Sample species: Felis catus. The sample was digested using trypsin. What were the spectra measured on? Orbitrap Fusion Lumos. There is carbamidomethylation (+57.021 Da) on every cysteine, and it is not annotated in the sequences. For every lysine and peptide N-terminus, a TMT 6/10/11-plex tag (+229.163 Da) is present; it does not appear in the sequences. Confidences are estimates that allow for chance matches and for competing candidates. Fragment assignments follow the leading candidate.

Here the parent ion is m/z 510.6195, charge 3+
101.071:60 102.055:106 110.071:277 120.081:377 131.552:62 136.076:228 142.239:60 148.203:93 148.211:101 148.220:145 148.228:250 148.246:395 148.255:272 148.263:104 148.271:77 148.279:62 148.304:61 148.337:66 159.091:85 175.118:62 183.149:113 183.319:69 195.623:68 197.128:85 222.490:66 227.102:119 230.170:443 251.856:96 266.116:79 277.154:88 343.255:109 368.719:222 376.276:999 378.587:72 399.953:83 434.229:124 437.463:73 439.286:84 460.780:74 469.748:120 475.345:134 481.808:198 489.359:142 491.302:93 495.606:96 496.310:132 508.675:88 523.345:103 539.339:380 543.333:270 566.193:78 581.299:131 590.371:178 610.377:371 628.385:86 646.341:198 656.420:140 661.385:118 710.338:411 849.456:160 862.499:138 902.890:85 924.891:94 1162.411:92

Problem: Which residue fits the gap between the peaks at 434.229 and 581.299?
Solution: Subtraction gives 147.070, which matches the residue mass of phenylalanine (F) (147.068).

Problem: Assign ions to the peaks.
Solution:
  376.276 y1
  539.339 y2
  610.377 y3
  434.229 b2
  581.299 b3
  710.338 b4
  646.341 b4-CH4SO
  102.055 immonium E
  120.081 immonium F
  136.076 immonium Y
  230.170 cleaved tag

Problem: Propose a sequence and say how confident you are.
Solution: M(+15.99)GFEPLAYK
Match probability: 99%
Other contenders: n/a

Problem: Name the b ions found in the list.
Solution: b2, b3 and b4.

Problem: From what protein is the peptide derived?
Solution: 4-hydroxyphenylpyruvate dioxygenase (HPD, A0ABI7Z1G3), residues 40 to 48.

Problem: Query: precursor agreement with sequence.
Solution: theoretical_mz=510.6195; error=+0.1 ppm.

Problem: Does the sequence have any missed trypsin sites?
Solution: None were missed.